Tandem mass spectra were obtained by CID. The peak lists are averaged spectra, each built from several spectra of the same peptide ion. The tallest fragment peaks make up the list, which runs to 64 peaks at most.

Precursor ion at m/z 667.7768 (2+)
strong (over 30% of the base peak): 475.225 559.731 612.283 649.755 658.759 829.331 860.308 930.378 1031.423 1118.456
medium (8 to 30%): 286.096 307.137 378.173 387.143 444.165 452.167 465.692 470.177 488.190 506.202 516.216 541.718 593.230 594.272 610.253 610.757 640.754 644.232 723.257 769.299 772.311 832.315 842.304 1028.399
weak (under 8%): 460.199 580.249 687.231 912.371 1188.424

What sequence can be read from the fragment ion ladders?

The precursor's neutral mass is 1333.539 Da, given m/z 667.7768 and charge 2+.

y ions: C-terminus first, starting mass water plus a proton (19.018):
y 307.137: +288.119 = a gap that this step does not resolve
y 378.173: +71.036 = A
y 475.225: +97.052 = P
y 612.283: +137.058 = H
y 772.311: +160.028 = a gap (could be C + G, in either order)
y 829.331: +57.020 = G
y 930.378: +101.047 = T
y 1031.423: +101.045 = T
y 1118.456: +87.033 = S
Remaining mass between the last y ion and MH+: 216.09 = a gap (could be C + L/I, or D + T, or E + S, in either order)

b ladder, read from the N-terminal end, beginning with a proton (1.007):
b 506.202: +505.195 = a gap that this step does not resolve
b 723.257: +217.055 = a gap (could be C + N, in either order)
b 860.308: +137.051 = H
b 1028.399: +168.091 = a gap (could be A + P, in either order)
b 1188.424: +160.025 = a gap (could be C + G, in either order)
Step from the final b ion to the whole peptide (MH+ - H2O): 128.11 = K

Together the steps give [216.09]STTG[160.028]HPA[160.025]K, with each open stretch written as its mass.

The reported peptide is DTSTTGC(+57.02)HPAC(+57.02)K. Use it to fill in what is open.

The gap of 216.09 is DT, calculated 216.075.
The gap of 160.028 is C(+57.02), calculated 160.031.
The gap of 160.025 is C(+57.02), calculated 160.031.
The peptide's calculated mass is 1333.539 Da.

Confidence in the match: 99%
Explained peaks:
b3-H2O: 286.10
y2: 307.14
y3: 378.17
b4-H2O: 387.14
int(GC(+57.02)HP): 452.17
y8(2+): 465.69
b9-H2O(2+): 470.18
y4: 475.23
b5-H2O: 488.19
b5: 506.20
y9(2+): 516.22
y10(2+): 559.73
y11(2+): 610.25
y11(2+)+i: 610.76
y5: 612.28
parent-H2O(2+): 658.76
b7: 723.26
y6: 772.31
y7: 829.33
a8: 832.32
b8-H2O: 842.30
b8: 860.31
y8-H2O: 912.37
y8: 930.38
b10: 1028.40
y9: 1031.42
y10: 1118.46
b11: 1188.42